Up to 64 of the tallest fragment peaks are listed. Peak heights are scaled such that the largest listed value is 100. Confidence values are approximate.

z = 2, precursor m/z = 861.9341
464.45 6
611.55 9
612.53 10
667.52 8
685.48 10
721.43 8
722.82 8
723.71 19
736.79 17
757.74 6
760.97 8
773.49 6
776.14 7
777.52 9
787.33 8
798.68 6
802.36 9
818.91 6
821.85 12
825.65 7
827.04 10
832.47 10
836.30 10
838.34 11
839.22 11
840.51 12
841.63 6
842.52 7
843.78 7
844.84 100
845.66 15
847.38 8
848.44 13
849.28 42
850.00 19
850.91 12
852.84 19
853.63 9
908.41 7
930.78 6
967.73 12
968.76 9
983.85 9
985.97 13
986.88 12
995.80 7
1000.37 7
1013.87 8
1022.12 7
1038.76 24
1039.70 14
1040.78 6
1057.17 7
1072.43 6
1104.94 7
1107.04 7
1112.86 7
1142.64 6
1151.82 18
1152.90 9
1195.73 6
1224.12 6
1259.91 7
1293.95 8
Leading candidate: ADGSVAAIAEQVFTDTK - 99%
Modified residues: none | Formula: C74H119N19O28 | Theoretical neutral mass: 1721.8472 Da | Share of listed intensity explained: 21% | Bonds covered: 7 of 16 | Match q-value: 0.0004 | Protein match: CMP/dCMP-type deaminase domain-containing protein (SELMODRAFT_228959, D8SJX0) | Observed mass: 1721.854 Da
Annotated peaks: y9 = 1038.76, y10 = 1151.82, y9 13C = 1039.70, y8 = 967.73, b8 = 685.48, y8 13C = 968.76, y10 13C = 1152.90, y5 = 611.55, b8-H2O = 667.52, y12 = 1293.95, b11 = 1013.87, b13 = 1259.91, b11-H2O = 995.80, b12 = 1112.86, y4 = 464.45

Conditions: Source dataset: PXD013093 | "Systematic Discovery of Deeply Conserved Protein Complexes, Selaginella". The specimen is from Selaginella moellendorffii. Recorded for this sample: run type: fraction series; material: green tissue; extract: native protein extract, size exclusion chromatography; fraction: SEC fraction 05. Proteins were subjected to digestion with trypsin. Instrument used: Orbitrap Fusion Lumos. Fragment masses are of low resolution, good to about 0.5 m/z.